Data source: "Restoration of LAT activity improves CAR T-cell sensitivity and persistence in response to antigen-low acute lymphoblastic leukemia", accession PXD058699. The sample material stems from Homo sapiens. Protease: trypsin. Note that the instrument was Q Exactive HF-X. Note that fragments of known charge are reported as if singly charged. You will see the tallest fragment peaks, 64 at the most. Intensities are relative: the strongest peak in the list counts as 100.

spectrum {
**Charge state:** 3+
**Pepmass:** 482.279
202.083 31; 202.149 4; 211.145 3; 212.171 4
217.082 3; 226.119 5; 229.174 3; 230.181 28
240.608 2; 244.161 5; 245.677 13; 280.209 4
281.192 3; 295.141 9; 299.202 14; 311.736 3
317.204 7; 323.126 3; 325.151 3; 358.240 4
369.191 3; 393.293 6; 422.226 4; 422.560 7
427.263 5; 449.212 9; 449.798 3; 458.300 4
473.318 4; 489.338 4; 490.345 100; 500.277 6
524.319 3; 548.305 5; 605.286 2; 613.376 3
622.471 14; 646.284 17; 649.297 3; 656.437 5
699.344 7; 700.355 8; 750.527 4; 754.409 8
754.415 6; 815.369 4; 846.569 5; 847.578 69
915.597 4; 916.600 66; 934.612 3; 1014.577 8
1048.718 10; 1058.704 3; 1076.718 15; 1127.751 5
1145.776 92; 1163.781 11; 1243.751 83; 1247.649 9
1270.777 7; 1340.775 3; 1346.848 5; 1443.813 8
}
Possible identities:
#1 SNPK(+4.03)S(+79.97)PQK(+4.03)PIVR(+6.02) (very strong, 99%)
Calculated mass: 1443.8146 Da | Share of listed intensity explained: 70% | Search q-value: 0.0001 | Protein: Serine/threonine-protein kinase B-raf (BRAF, P15056) | Stretches of unproven order: S1-N2, P3-K4, V11-R12
Identified fragments:
m/z 490.345: y4
m/z 1145.776: y10-H3PO4
m/z 1243.751: y10
m/z 847.578: y7
m/z 916.600: y8-H3PO4
m/z 202.083: b2
m/z 230.181: internal PK(+4.03)
m/z 622.471: y5
m/z 245.677: y4²⁺
m/z 1048.718: y9-H3PO4
m/z 1014.577: y8
m/z 393.293: y3
m/z 500.277: b5-H3PO4
m/z 754.415: internal PK(+4.03)S(+79.97)PQK(+4.03)
m/z 226.119: internal PQ
m/z 750.527: y6
m/z 358.240: internal PQK(+4.03)
m/z 280.209: y2
m/z 473.318: y4-NH3
m/z 1340.775: y11-NH3
m/z 211.145: internal PI
m/z 613.376: y10-H2O²⁺
m/z 311.736: y5²⁺